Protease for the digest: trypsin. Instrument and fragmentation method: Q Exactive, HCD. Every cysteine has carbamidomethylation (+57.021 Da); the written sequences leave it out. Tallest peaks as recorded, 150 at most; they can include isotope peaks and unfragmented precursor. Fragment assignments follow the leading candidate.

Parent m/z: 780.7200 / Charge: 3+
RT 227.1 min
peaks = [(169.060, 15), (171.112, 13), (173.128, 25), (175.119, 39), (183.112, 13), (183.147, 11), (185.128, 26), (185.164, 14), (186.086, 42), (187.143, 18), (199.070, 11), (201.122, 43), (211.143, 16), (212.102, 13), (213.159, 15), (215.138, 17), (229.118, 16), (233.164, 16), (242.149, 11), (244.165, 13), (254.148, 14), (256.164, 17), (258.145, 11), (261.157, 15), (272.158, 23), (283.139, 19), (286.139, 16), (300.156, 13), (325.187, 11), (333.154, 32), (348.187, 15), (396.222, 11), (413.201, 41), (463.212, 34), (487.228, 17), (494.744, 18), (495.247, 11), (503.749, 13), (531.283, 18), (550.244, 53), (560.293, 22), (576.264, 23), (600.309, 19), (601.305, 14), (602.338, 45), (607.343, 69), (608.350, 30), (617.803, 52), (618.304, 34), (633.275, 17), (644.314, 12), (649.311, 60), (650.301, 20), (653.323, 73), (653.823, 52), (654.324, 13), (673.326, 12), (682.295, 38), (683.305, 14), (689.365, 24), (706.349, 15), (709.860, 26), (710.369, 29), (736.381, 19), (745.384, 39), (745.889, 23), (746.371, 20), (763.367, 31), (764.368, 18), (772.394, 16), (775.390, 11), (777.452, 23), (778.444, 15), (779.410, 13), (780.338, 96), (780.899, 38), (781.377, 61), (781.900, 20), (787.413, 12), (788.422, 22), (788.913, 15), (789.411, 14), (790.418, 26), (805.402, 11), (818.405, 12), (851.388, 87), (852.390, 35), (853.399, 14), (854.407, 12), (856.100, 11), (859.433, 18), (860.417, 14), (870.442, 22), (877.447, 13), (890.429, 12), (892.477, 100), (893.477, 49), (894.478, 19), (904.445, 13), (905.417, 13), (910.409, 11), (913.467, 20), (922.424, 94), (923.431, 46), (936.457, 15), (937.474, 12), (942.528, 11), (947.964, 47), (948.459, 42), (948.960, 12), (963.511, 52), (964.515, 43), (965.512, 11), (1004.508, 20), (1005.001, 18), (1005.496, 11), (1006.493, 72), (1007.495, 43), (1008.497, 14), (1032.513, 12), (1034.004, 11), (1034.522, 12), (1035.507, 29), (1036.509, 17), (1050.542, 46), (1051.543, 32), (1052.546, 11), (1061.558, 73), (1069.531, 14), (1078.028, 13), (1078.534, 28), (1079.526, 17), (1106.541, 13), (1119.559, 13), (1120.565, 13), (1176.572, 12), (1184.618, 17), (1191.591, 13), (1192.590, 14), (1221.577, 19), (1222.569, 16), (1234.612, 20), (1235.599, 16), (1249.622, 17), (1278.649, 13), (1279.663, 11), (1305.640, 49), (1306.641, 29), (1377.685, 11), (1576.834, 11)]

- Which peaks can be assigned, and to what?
  y2 +NK at 261.157, y3 +S at 348.187, y4 +D at 463.212, y5 +S at 550.244, y6 +V at 649.311, y8 +AM at 851.388, y9 +A at 922.424, y10 +L at 1035.507, y11 +A at 1106.541, y12 +D at 1221.577, b5 at 602.338, b6 +S at 689.365, b7 +T at 790.418, b8 +S at 877.447, b9 +E at 1006.493, b9²⁺ at 503.749, b10 +I at 1119.559, b10²⁺ at 560.293, b11 +D at 1234.612, b11²⁺ at 617.803, b12 +A at 1305.640, b12²⁺ at 653.323, b13²⁺ +L at 709.860, b14²⁺ +A at 745.384, b8-H2O at 859.433, b8-NH3 at 860.417, b9-H2O²⁺ at 494.744, b12-H2O²⁺ at 644.314, b14-H2O²⁺ at 736.381, b15-NH3²⁺ at 772.394, internal ALA at 256.164, internal IDA at 300.156, internal GQF at 333.154, b9-H2O²⁺ M+1 at 495.247, b11²⁺ M+1 at 618.304, b12²⁺ M+1 at 653.823, b12²⁺ M+2 at 654.324, b14²⁺ M+1 at 745.889, y8 M+1 at 852.390, y8 M+2 at 853.399, y8 M+3 at 854.407, y9 M+1 at 923.431, b9 M+1 at 1007.495, b9 M+2 at 1008.497, y10 M+1 at 1036.509, b10 M+1 at 1120.565, b12 M+1 at 1306.641

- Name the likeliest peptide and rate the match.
    RGQFISTSEIDALAAMVSDSNK (prob. 99%)

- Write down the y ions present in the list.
  y2, y3, y4, y5, y6, y8, y9, y10, y11 and y12.